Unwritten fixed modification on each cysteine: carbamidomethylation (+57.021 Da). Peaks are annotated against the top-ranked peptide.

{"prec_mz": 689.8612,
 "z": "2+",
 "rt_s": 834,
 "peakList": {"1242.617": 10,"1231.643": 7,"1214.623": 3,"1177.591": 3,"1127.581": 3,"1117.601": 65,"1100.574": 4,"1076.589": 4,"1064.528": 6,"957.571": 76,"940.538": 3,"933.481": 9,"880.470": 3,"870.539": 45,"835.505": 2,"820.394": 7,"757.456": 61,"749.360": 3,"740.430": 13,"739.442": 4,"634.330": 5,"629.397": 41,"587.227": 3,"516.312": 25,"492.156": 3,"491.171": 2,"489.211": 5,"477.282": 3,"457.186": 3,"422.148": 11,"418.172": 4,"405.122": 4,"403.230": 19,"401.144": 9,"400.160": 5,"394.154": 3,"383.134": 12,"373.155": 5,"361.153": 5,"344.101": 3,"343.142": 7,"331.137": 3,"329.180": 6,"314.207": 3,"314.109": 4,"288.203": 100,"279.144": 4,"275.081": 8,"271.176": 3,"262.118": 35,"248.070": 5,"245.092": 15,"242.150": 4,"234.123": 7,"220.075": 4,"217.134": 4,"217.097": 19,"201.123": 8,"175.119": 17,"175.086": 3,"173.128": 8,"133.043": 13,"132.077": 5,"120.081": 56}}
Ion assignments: {"y1 +R": 175.12, "y2 +L": 288.20, "y3 +D": 403.23, "y4 +L": 516.31, "y5 +I": 629.40, "y6 +Q": 757.46, "y7 +L": 870.54, "y8 +S": 957.57, "y9 +C": 1117.60, "y10 +N": 1231.64, "b2 +FN": 262.12, "b3 +C": 422.15, "y2-NH3": 271.18, "y6-H2O": 739.44, "y6-NH3": 740.43, "y8-NH3": 940.54, "y9-NH3": 1100.57, "y10-NH3": 1214.62, "b2-NH3": 245.09, "b3-NH3": 405.12, "b4-H2O": 491.17, "b4-NH3": 492.16, "a2": 234.12, "a3": 394.15, "int(SL-CO)": 173.13, "int(SL)": 201.12, "int(CS-CO)": 220.08, "int(LQ)": 242.15, "int(CS)": 248.07, "int(NC)": 275.08, "int(SLQ)": 329.18, "int(CSL-H2O)": 343.14, "int(CSL)": 361.15, "int(CSLQ)": 489.21, "imm. F": 120.08, "imm. C(cam)": 133.04}
Likeliest peptide: FNCSLQILDLR - confident
Mods: only the fixed ones
Elemental formula: C60H99N17O18S
Theoretical neutral mass: 1377.7075 Da
Error: +0.3 ppm
Explained intensity: 83%
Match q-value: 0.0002
Measured neutral mass: 1377.708 Da
Order not fixed by the main ion series: none

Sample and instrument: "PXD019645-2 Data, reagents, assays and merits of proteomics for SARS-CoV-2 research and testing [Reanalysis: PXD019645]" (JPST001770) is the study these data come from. Enzyme: trypsin. Acquisition instrument: Orbitrap Fusion Lumos.